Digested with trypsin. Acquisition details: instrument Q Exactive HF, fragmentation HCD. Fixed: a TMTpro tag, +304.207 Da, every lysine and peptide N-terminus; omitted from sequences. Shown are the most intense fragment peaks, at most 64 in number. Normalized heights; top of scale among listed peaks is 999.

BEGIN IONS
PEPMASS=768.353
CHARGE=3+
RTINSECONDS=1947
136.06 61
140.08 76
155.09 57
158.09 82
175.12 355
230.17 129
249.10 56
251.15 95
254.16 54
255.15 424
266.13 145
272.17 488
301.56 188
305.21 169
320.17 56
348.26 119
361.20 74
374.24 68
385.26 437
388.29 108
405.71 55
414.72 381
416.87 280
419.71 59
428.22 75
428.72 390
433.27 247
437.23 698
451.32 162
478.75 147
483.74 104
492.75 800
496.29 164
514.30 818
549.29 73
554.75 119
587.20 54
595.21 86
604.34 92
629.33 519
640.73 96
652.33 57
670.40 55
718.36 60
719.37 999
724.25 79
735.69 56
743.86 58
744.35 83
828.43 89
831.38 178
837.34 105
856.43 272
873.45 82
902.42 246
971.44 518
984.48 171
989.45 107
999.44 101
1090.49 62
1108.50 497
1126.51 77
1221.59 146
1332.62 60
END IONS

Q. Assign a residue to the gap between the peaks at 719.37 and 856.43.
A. The spacing comes out at 137.06. That corresponds to histidine (H), residue mass 137.06.

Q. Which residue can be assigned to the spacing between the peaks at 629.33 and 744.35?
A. With a residue mass of 115.03, aspartate (D) matches the gap of 115.02.

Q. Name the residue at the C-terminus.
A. The residue is arginine (R).

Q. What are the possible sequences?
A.
1. QGGGDHQIHS[Phospho]ASDDEIPR, probability 99%

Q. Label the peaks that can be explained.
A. 158.09 -> y1-NH3, 175.12 -> y1, 251.15 -> internal IH, 254.16 -> y2-H2O, 255.15 -> y2-NH3, 266.13 -> internal HQ, 272.17 -> y2, 305.21 -> tag ion, 385.26 -> y3, 419.71 -> b6-H2O++, 428.72 -> b6++, 433.27 -> b1, 483.74 -> b7-H2O++, 492.75 -> b7++, 496.29 -> y4-H2O, 514.30 -> y4, 549.29 -> b8++, 554.75 -> y10-H3PO4++, 604.34 -> b4, 629.33 -> y5, 652.33 -> b10-H3PO4++, 719.37 -> b5, 735.69 -> parent-H3PO4+++, 743.86 -> y13-H3PO4++, 744.35 -> y6, 828.43 -> a6, 831.38 -> y7, 856.43 -> b6, 902.42 -> y8, 971.44 -> y9-H3PO4, 984.48 -> b7, 1108.50 -> y10-H3PO4, 1221.59 -> y11-H3PO4

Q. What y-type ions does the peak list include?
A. y1, y2, y3, y4, y5, y6, y7 and y8.

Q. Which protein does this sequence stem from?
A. BTB/POZ domain-containing protein 8 (Btbd8, D3YUB6), residues 1286 to 1303; the same sequence is also encoded elsewhere (other genes: 1).

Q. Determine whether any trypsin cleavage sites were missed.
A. Missed sites: 0.

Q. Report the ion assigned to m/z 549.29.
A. The identity of the m/z 549.29 peak is b8++: the first 8 residues (QGGGDHQI), charge 2+.